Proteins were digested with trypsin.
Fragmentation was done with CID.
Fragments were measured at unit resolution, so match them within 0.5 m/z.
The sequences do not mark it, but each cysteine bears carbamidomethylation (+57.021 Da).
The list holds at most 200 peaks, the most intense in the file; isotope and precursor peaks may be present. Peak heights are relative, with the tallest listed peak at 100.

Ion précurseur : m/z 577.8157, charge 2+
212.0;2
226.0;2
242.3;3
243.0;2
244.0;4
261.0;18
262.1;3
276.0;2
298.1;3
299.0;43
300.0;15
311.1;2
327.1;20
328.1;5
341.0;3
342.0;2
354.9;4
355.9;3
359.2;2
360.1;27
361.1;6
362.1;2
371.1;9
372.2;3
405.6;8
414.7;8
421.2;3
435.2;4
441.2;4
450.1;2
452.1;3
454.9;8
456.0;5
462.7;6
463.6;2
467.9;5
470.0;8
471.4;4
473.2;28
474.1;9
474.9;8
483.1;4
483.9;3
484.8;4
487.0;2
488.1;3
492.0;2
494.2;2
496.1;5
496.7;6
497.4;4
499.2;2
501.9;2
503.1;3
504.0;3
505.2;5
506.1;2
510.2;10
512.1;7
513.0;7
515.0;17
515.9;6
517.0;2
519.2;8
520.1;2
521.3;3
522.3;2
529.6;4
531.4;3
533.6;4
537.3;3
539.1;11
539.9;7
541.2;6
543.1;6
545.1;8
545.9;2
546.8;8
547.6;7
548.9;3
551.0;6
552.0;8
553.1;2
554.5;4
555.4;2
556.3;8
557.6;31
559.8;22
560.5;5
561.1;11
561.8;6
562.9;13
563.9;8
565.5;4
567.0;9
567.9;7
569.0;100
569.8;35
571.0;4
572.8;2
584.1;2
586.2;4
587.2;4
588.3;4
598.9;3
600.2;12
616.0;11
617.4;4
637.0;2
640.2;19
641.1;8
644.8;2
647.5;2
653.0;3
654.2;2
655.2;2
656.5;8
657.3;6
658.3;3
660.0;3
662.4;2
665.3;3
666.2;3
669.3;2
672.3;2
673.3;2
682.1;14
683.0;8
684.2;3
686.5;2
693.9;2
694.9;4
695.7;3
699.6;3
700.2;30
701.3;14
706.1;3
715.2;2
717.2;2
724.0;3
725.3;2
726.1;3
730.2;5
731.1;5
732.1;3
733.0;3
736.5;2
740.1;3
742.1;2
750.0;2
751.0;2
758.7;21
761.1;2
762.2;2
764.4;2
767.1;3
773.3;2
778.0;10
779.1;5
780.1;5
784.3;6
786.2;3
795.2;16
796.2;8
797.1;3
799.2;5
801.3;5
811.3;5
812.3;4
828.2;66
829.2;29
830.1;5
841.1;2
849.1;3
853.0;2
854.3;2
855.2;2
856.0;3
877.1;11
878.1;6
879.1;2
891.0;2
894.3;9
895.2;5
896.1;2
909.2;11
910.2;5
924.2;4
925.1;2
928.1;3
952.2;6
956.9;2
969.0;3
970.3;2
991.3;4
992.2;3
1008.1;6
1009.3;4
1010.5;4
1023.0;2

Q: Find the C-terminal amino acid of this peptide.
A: Residue: lysine (K).

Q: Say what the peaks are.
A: 261.0 [y2], 360.1 [y3], 473.2 [y4], 700.2 [y6], 828.2 [y7], 327.1 [b2], 454.9 [b3], 682.1 [b5], 795.2 [b6], 894.3 [b7], 877.1 [b7-NH3], 299.0 [a2], 361.1 [y3 isotope], 474.1 [y4 isotope], 683.0 [b5 isotope], 701.3 [y6 isotope], 796.2 [b6 isotope], 829.2 [y7 isotope], 878.1 [b7-NH3 isotope], 895.2 [b7 isotope]

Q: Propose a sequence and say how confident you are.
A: YYQNLLVNK, 99%